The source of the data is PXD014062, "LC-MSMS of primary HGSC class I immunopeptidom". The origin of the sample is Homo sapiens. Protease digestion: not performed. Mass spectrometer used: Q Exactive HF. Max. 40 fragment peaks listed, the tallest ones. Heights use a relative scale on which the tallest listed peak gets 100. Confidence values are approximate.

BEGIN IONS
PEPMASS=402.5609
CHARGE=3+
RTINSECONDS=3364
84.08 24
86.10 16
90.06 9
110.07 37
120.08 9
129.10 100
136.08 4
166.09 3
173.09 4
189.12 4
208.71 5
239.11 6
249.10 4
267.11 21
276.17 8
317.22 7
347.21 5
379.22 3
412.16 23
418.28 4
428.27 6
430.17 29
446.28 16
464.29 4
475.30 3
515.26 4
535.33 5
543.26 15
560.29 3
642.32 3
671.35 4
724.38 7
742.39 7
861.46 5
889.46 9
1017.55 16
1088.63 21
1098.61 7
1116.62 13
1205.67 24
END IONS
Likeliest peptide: HEYLKAFKVA
How sure: almost certain
Modified residues: none; Elemental formula: C58H88N14O14; Explained intensity: 73%; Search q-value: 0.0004; Taxon: Homo sapiens; Measured neutral mass: 1204.661 Da
Ions assigned:
imm K-NH3	84.08
imm L/I	86.10
y1	90.06
imm H	110.07
imm F	120.08
imm Y	136.08
y2	189.12
a2	239.11
b2-H2O	249.10
b2	267.11
int FK	276.17
y3	317.22
int KAF	347.21
b3-H2O	412.16
b3	430.17
y4-H2O	446.28
y4	464.29
int KAFK	475.30
a4	515.26
y5	535.33
b4	543.26
b5	671.35
b6-H2O	724.38
b6	742.39
a7	861.46
b7	889.46
b8	1017.55
a9	1088.63
b9-H2O	1098.61
b9	1116.62
prec	1205.67